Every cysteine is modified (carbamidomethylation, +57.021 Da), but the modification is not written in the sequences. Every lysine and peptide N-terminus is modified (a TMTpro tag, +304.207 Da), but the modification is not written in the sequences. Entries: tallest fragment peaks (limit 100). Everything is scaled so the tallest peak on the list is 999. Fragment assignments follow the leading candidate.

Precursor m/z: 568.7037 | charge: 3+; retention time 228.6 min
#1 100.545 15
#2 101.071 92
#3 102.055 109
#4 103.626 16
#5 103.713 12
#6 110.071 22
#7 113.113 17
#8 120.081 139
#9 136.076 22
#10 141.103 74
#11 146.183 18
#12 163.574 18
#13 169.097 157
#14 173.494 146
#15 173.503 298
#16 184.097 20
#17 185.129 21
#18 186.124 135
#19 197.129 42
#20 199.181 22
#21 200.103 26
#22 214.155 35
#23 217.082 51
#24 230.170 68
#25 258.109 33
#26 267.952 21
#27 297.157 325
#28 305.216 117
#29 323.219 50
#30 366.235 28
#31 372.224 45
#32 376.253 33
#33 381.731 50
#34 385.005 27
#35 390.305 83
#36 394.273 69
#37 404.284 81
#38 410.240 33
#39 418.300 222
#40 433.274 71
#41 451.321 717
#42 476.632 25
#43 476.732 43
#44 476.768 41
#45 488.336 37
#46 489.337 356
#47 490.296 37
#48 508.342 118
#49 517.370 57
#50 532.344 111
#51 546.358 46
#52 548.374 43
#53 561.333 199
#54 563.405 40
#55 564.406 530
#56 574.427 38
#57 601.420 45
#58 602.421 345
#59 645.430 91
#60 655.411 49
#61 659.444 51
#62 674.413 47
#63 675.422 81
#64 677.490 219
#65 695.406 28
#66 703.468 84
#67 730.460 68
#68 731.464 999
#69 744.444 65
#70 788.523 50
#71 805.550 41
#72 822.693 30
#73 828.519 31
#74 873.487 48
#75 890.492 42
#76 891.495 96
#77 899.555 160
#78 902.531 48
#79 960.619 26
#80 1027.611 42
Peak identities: imm. Q 101.071, imm. E 102.055, internal PA-CO 141.103, internal PA 169.097, internal AI 185.129, internal AQ 200.103, internal PAQ 297.157, cleaved tag 305.216, a1 390.305, internal PAQL 410.240, b1 418.300, y1 451.321, b2 489.337, y2 564.406, a3 574.427, b3 602.421, y3 677.490, a4 703.468, b4 731.464, y4-NH3 788.523, y4 805.550, b5 828.519, b6 899.555, b7 1027.611
Potential peptides: {"IAIEPAQLLK": "99%"}
PTMs: only the fixed ones
Formula: C67[13C]14H140N14[15N]4O20
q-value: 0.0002
From protein: Tensin-3 (Tns3, Q5SSZ5)
Location: 228-237
Taxon: Mus musculus
Measured neutral mass: 1703.089 Da
Another precursor seems to contribute: AGGAISELL/2 at m/z 567.84, with b2 433.274, b3 490.296, b4 561.333, b5 674.413, b7 890.492

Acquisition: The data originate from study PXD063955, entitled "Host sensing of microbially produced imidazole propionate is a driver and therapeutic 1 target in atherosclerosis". organism=Mus musculus. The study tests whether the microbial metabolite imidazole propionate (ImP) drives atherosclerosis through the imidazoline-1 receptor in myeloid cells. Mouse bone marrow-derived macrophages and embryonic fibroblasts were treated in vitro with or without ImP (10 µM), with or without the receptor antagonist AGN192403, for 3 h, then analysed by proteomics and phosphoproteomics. Digestion was done with trypsin. Fragmentation was carried out by HCD, with Orbitrap Fusion as the instrument.